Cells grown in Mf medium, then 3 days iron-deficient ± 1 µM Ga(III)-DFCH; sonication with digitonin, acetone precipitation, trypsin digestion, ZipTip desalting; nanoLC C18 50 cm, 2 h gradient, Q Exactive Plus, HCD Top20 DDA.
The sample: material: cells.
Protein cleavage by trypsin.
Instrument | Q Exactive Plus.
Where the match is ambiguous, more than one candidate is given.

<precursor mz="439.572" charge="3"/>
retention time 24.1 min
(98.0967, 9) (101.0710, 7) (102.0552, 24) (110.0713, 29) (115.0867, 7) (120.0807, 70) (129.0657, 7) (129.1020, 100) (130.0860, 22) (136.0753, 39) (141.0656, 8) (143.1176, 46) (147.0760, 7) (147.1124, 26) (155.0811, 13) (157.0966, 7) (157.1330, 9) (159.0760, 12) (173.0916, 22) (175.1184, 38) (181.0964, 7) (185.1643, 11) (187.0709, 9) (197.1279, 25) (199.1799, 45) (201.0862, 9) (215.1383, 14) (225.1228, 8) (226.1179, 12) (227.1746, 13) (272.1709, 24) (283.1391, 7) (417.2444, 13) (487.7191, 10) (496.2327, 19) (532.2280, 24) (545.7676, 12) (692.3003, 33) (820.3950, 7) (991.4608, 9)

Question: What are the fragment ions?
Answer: 175.1184 (y(1) +R) | 417.2444 (y(3) +LE) | 692.3003 (y(5) +C[+57.0215]D) | 820.3950 (y(6) +K) | 991.4608 (y(8) +GN) | 496.2327 (y(8)++) | 545.7676 (y(9)++ +V) | 227.1746 (b(2) +LL) | 487.7191 (y(8)-NH3++) | 199.1799 (a(2)) | 102.0552 (E immonium)

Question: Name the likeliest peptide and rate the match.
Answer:
- LLVGNKC[+57.0215]DLER 0.99

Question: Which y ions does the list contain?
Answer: y1, y3, y5, y6, y8 and y9.

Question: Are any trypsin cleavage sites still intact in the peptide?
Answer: 1 found, after K6.